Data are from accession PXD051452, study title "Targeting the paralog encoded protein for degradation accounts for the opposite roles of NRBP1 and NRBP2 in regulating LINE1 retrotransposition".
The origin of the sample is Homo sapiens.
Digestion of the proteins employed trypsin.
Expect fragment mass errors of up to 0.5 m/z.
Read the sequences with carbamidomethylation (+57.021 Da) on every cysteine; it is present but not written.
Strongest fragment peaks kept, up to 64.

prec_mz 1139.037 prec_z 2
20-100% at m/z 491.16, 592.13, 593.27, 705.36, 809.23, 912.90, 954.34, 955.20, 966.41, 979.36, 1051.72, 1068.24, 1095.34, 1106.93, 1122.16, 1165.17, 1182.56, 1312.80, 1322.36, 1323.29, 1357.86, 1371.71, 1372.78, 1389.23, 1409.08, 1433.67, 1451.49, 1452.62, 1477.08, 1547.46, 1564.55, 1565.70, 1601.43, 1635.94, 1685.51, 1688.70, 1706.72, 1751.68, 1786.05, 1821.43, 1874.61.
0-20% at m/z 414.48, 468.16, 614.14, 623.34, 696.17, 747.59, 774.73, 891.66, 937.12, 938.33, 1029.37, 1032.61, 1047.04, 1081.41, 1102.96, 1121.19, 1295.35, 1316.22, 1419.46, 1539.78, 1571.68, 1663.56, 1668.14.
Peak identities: y4 at 491.16; y5 at 592.13; y6 at 705.36; y8 at 966.41; y9 at 1095.34; y11 at 1322.36; y12 at 1451.49; y13 at 1564.55; y14 at 1635.94; y15 at 1706.72; y16 at 1821.43; b11 at 1182.56; b15 at 1685.51; b7-NH3 at 696.17; b8-NH3 at 809.23; b9-H2O at 937.12; a6 at 614.14; y11 isotope at 1323.29; y12 isotope at 1452.62; y13 isotope at 1565.70
Leading candidate: NNNIDAAIENIENM[Oxidation]LTSE[Methyl]NK [high, 85%]
Modified residues: oxidation on M14 and methylation on E18; Formula: C92H153N27O38S; Monoisotopic mass: 2276.0591 Da; Bond coverage: 11 of 19; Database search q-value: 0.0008; Protein match: Leucine-rich PPR motif-containing protein, mitochondrial (LRPPRC, P42704); Taxon: Homo sapiens; Order not shown by the fragments: N1-I4, N10-I11, N13-M14, S17-K20